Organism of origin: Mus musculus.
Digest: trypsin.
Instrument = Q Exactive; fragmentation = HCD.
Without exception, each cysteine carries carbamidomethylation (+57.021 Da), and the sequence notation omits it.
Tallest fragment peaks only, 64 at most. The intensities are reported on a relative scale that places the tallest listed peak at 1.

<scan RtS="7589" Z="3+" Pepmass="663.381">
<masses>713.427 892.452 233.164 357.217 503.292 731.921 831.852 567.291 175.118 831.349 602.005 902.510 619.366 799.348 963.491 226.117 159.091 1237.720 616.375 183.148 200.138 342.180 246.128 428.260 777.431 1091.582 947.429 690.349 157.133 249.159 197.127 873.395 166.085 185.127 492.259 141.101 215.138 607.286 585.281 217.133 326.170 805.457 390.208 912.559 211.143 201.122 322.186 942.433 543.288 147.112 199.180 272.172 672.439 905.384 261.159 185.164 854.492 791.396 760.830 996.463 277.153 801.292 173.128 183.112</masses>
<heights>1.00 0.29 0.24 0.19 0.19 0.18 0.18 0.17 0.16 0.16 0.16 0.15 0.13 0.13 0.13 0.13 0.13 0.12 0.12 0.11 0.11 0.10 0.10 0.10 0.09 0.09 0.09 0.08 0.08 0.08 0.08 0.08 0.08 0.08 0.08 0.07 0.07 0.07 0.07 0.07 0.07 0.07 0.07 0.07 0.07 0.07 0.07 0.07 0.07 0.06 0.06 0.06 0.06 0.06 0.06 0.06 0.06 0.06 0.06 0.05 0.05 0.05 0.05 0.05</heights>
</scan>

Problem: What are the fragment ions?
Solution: 713.427: y6 | 357.217: y6++ | 503.292: y4 | 731.921: y13++ | 567.291: internal PPFPQ | 175.118: y1 | 602.005: y16+++ | 902.510: y16++ | 619.366: y11++ | 1237.720: y11 | 616.375: y5 | 342.180: internal PPF | 157.133: a2 | 185.127: b2 | 326.170: internal PLD | 805.457: y14++ | 390.208: y3 | 912.559: y8

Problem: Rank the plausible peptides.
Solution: IAPPFPQPLDAKPLLSQR 99%